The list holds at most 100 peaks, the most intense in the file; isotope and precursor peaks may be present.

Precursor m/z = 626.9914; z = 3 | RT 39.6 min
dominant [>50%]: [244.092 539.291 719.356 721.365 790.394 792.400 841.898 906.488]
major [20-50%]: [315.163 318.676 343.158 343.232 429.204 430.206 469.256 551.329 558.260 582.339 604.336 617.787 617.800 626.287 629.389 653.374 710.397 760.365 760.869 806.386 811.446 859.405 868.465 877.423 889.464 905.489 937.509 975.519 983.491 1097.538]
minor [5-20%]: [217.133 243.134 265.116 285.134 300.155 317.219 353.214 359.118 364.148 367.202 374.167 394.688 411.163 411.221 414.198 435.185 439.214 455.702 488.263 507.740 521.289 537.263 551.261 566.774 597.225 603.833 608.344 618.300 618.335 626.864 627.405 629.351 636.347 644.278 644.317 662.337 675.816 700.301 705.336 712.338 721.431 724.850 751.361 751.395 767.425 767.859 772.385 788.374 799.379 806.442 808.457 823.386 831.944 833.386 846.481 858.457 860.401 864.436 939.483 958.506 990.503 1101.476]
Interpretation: HFISGYTALVAGTEDGIK
Certainty: 0.99
PTMs: none
Chemical formula: C85H131N21O27
Calculated monoisotopic mass: 1877.9523 Da
Mass error: +0.0 ppm
Share of listed intensity explained: 18%
Bond coverage: 9 of 17
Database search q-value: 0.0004
Neutral mass: 1877.952 Da
Termini: one end was not made by the enzyme
Stretches of unproven order: H1-F2, I3-Y6, T13-D15, G16-K18
Peak labels: 285.13 is b2, 317.22 is y3, 394.69 is b7-H2O++, 430.21 is b8-H2O++, 439.21 is b8++, 662.34 is y6, 705.34 is b6, 719.36 is y7, 772.39 is y8-H2O, 788.37 is b7-H2O, 790.39 is y8, 806.39 is b7, 859.41 is b8-H2O, 860.40 is b8-H2O isotope, 877.42 is b8, 889.46 is y9, 990.50 is b9

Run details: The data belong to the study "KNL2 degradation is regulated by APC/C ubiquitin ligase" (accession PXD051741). Source species: Arabidopsis thaliana. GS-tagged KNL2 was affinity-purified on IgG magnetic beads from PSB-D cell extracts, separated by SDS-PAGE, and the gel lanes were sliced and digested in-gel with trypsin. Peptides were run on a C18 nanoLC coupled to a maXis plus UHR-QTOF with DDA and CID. Conditions of this sample: extract: IgG bead affinity purification, in-gel tryptic digest. The enzyme used for digestion was trypsin. Instrument | maXis.